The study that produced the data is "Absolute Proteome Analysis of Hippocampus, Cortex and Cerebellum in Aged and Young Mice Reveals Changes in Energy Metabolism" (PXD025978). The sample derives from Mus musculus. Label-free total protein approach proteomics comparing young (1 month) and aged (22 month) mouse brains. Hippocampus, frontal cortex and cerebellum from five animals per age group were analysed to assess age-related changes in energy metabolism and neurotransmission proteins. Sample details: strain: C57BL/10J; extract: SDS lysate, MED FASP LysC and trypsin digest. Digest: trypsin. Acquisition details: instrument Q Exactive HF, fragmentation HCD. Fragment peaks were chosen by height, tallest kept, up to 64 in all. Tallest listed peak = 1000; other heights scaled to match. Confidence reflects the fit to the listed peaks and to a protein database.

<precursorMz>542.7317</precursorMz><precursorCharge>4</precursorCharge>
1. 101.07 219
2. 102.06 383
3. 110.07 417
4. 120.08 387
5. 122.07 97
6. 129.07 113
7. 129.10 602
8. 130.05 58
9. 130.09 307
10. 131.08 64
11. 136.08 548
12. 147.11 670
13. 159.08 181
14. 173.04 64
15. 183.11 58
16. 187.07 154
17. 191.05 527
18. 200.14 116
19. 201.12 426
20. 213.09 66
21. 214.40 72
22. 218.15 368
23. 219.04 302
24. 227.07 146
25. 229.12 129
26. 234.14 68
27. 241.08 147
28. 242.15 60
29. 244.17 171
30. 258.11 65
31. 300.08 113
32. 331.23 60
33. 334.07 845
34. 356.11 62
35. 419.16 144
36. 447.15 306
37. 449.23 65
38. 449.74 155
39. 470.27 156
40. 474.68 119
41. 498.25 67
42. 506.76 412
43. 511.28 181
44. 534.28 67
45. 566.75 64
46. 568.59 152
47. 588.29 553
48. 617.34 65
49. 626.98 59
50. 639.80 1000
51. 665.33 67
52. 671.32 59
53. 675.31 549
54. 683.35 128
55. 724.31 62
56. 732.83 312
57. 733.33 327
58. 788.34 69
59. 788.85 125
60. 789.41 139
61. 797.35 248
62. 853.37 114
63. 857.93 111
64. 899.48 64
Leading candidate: DCDLQEDACYNCGRGGHIAK
Probability correct: 99%
Modifications: none
Formula: C86H134N28O32S3
Calculated mass: 2166.8881 Da
Explained intensity: 76%
Bonds covered: 13 of 19
Neutral mass: 2166.898 Da
Order not shown by the fragments: D1-C2, C12-H17
Peak identities: 639.80: y(12)^2, 334.07: b(3), 147.11: y(1), 129.10: y(1)-H2O, 588.29: y(11)^2, 675.31: y(13)^2, 136.08: immonium Y, 191.05: a(2), 201.12: y(2)-NH3, 110.07: immonium H, 506.76: y(10)^2, 102.06: immonium E, 218.15: y(2), 733.33: y(14)^2 13C, 732.83: y(14)^2, 130.09: y(1)-NH3, 447.15: b(4), 219.04: b(2), 797.35: y(15)^2, 101.07: immonium Q, 159.08: DA-CO internal, 449.74: y(9)^2, 187.07: DA internal, 419.16: a(4), 229.12: DL internal, 788.85: y(15)-H2O^2 13C, 200.14: y(2)-H2O, 788.34: y(15)-H2O^2, 498.25: y(10)-NH3^2, 258.11: QE internal, 724.31: y(14)-NH3^2, 242.15: LQ internal, 331.23: y(3)